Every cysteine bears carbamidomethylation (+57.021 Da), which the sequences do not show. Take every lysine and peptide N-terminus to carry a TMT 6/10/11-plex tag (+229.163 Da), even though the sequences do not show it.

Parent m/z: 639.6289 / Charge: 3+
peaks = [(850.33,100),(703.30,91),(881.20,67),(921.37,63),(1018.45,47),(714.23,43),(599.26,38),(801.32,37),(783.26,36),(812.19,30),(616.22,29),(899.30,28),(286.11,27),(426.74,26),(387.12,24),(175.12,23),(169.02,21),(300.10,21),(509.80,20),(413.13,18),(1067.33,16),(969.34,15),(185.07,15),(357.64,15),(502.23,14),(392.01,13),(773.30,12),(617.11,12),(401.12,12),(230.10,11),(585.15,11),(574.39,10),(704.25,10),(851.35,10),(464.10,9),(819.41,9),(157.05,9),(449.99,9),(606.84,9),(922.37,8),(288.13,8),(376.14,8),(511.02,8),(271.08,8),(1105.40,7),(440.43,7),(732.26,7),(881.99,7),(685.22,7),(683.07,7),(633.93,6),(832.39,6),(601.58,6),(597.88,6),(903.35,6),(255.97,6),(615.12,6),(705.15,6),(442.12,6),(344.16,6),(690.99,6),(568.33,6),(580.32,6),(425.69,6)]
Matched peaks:
157.05  y(1)-H2O
175.12  y(1)
255.97  b(2)^2+
271.08  y(2)-NH3
288.13  y(2)
344.16  b(1)
387.12  y(3)
413.13  b(2)-H3PO4
425.69  y(7)^2+
502.23  y(4)
509.80  y(9)^2+
606.84  precursor-H3PO4^3+
616.22  y(5)
617.11  y(5) 13C
685.22  y(6)-H2O
703.30  y(6)
704.25  y(6) 13C
714.23  b(4)-H3PO4
801.32  b(5)-H3PO4
812.19  b(4)
832.39  y(7)-H2O
850.33  y(7)
851.35  y(7) 13C
881.20  b(5)-H2O
899.30  b(5)
903.35  y(8)-H2O
921.37  y(8)
922.37  y(8) 13C
969.34  b(7)-H3PO4
1018.45  y(9)
1067.33  b(7)
1105.40  y(10)
Shortlist:
1. NS[+79.9663]WDSPAFSNDVIR 0.99
Modifications: phosphorylation on S2
Elemental formula: C78[13C]4H123N21[15N]O29P
Mass error: -1.0 ppm
Intensity explained: 67%
Bond coverage: 12 of 13
Protein: IQ motif and SEC7 domain-containing protein 1 (IQSEC1, Q6DN90)
Location: 511-524
Taxon: Homo sapiens
Observed mass: 1915.865 Da

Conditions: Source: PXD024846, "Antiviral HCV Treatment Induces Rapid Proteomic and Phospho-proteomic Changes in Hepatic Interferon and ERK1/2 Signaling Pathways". The sample was obtained from Homo sapiens. MS instrument: Orbitrap Fusion. Fragment masses are of low resolution, good to about 0.5 m/z.